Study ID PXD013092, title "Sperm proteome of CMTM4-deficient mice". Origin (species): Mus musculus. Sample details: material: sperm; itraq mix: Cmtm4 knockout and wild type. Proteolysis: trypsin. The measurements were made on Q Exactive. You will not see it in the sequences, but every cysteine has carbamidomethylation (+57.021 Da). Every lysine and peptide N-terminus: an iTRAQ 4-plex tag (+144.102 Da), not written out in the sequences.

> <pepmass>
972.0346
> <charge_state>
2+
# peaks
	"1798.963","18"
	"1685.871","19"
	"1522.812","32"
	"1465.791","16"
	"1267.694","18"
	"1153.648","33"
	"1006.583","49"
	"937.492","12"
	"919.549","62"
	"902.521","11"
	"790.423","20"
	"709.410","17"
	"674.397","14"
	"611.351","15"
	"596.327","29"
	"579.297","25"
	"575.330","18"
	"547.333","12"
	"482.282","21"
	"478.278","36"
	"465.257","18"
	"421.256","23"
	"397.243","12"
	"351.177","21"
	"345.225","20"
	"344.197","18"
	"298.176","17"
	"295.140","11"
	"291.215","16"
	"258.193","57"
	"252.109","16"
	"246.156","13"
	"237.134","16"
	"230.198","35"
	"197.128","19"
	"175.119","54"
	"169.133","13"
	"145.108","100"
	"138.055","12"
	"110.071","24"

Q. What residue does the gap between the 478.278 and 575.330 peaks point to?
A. The step is 97.052; proline (P) has residue mass 97.053 and matches it.

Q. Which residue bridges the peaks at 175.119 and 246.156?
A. The residue matching the gap of 71.037 is alanine (A), residue mass 71.037.

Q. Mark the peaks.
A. 175.119 = y1, 246.156 = y2, 345.225 = y3, 482.282 = y4, 596.327 = y5, 709.410 = y6, 919.549 = y8, 1006.583 = y9, 1153.648 = y10, 1267.694 = y11, 1465.791 = y13, 1522.812 = y14, 1685.871 = y15, 258.193 = b1, 421.256 = b2, 478.278 = b3, 575.330 = b4, 790.423 = b6, 937.492 = b7, 465.257 = y4-17, 579.297 = y5-17, 902.521 = y8-17, 230.198 = a1, 547.333 = a4, 237.134 = HV internal, 252.109 = NH internal, 298.176 = SPI internal, 351.177 = NHV internal, 674.397 = PIINHV internal, 110.071 = imm(H), 145.108 = tag ion

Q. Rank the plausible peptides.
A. LYGPTNFSPIINHVAR
Chance of being right: 99%
Close rivals: none close

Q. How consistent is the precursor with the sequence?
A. Calculation gives m/z 972.0346, hence an error of 0.0 ppm.